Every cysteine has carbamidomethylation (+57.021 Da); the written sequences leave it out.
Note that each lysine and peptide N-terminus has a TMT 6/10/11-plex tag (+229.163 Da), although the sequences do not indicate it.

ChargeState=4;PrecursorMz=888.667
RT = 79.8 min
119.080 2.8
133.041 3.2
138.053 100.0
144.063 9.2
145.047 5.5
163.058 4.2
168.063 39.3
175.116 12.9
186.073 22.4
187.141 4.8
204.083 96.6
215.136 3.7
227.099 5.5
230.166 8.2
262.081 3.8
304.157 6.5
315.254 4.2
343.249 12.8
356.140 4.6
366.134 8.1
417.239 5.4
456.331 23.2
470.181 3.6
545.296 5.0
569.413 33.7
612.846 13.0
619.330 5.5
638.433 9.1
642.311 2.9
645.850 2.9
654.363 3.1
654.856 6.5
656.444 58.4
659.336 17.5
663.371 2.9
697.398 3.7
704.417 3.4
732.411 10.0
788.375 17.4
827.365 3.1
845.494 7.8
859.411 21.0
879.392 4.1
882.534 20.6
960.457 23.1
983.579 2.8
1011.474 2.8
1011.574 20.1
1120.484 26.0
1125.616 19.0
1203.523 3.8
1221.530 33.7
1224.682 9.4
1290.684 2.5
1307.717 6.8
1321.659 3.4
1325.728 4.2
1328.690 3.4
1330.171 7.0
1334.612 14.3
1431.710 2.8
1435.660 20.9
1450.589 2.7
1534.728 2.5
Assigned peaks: 175.116 [y1+ +R], 304.157 [y2+ +E], 417.239 [y3+ +L], 545.296 [y4+ +Q], 659.336 [y5+ +N], 788.375 [y6+ +E], 859.411 [y7+ +A], 960.457 [y8+ +T], 1120.484 [y9+ +C], 1221.530 [y10+ +T], 1334.612 [y11+ +L], 1435.660 [y12+ +T], 1534.728 [y13+ +V], 343.249 [b1+ +I], 456.331 [b2+ +I], 569.413 [b3+ +I], 656.444 [b4+ +S], 882.534 [b6+ +PE], 1011.574 [b7+ +E], 1125.616 [b8+ +N], 1224.682 [b9+ +V], 1325.728 [b10+ +T], 642.311 [y5-NH3+], 1203.523 [y10-H2O+], 638.433 [b4-H2O+], 1307.717 [b10-H2O+], 315.254 [a1+], 983.579 [a7+], 138.053 [HexNAc fragment], 144.063 [HexNAc fragment], 168.063 [HexNAc-2H2O], 186.073 [HexNAc-H2O], 204.083 [HexNAc], 366.134 [HexHexNAc], 1330.171 [Y0++], 1431.710 [Y1++], 187.141 [internal TL-CO], 215.136 [internal TL], 227.099 [internal PE], 262.081 [internal TC], 356.140 [internal PEE], 470.181 [internal PEEN], 133.041 [Imm-C(cam)], 230.166 [whole tag]
Best candidate: IIISPEENVTLTCTAENQLER with an N-glycan of about 892 Da, composition not settled (fairly confident)
Neutral mass: 3550.639 Da

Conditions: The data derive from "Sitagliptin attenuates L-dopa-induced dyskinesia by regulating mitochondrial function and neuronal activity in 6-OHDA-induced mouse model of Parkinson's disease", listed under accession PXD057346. The origin of the sample is Mus musculus. Sample details: run type: fraction series; material: striatum; mixed conditions: vehicle + L-dopa and sitagliptin + L-dopa; fraction: fraction 11. Peptides were generated by digestion with trypsin. Acquisition: HCD on Orbitrap Exploris 240.